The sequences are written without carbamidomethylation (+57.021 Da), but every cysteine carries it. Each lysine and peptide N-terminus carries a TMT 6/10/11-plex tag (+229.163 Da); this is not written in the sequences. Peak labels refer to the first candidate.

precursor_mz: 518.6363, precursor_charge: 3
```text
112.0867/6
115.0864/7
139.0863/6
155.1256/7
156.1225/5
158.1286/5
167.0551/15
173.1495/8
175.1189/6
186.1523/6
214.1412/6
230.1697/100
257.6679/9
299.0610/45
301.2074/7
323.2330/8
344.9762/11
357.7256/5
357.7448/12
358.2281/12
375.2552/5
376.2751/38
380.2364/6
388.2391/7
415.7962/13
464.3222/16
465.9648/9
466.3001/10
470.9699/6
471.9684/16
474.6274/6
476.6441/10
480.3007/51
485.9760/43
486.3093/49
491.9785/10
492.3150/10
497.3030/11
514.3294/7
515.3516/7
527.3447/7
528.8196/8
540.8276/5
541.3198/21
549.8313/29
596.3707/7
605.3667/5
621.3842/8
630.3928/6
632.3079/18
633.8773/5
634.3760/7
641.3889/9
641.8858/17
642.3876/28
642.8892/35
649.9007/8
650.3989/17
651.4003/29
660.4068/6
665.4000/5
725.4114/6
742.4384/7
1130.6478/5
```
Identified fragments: y1+ 376.28 | y3++ 323.23 | b1+ 358.23 | b2+ 514.33 | b2++ 257.67 | b4+ 742.44 | y2-NH3+ 515.35 | y4-H3PO4++ 357.74 | b2-NH3+ 497.30 | b3-NH3+ 596.37 | b4-NH3+ 725.41 | b7-H3PO4++ 540.83 | precursor-H3PO4+++ 485.98 | R-NH3 immonium 112.09 | intact tag 230.17 | precursor-H3PO4+++ isotope 486.31
Top hit: QRVES(+79.97)LRK
Confidence: firm, 99%
Modified residues: phosphorylation on S5
Calculated monoisotopic mass: 1552.8856 Da
Mass error: +0.9 ppm
Matched intensity: 36%
Bonds covered: 5 of 7
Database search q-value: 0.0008
Protein: Pantothenate kinase 2, mitochondrial (PANK2, Q9BZ23)
Location: 199-206
Order taken from the database: V3-E4, L6-R7

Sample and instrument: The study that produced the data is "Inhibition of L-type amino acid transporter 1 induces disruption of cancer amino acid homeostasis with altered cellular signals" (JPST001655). The analysed material came from Homo sapiens. Recorded for this sample: material: biliary tract cancer cells; strain: KKU-100; time: 15 min; extract: Fe(III)-IMAC phosphopeptide enrichment. Digestion protease: trypsin. Data were collected on Q Exactive.